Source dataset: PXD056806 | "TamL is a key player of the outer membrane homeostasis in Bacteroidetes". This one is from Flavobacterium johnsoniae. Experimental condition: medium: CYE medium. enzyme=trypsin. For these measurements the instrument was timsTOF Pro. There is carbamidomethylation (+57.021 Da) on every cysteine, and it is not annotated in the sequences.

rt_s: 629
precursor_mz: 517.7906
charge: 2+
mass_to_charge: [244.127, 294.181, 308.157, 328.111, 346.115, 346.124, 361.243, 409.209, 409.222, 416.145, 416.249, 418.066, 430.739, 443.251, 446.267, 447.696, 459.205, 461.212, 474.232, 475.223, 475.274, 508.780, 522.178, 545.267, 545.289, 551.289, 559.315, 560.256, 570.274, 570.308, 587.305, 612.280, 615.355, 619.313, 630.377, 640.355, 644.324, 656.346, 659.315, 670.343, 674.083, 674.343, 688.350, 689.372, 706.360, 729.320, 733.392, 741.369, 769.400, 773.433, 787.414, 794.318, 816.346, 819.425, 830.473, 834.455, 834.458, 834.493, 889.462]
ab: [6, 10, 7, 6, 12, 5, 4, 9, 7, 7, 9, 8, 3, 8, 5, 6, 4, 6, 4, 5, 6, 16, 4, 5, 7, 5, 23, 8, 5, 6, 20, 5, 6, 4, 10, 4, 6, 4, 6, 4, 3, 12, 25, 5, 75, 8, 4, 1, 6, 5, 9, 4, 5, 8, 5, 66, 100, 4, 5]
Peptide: SLKSEEITK
Assignment confidence: strong
Runners-up: SIKSEEITK (very weak)
Leucine and isoleucine cannot be told apart here.
PTMs: none
Chemical formula: C44H79N11O17
Theoretical neutral mass: 1033.5655 Da
Matched intensity: 45%
Measured neutral mass: 1033.567 Da
Order taken from the database: S1-L2, T8-K9
Peak identities (top candidate):
mz,ion
361.24,y3
706.36,y6
834.46,y7
416.25,b4
545.29,b5
674.34,b6
787.41,b7
688.35,y6-H2O
409.22,y7-NH3^2+
769.40,b7-H2O
508.78,precursor-H2O^2+
328.11,int SEE-H2O
346.12,int SEE
459.21,int SEEI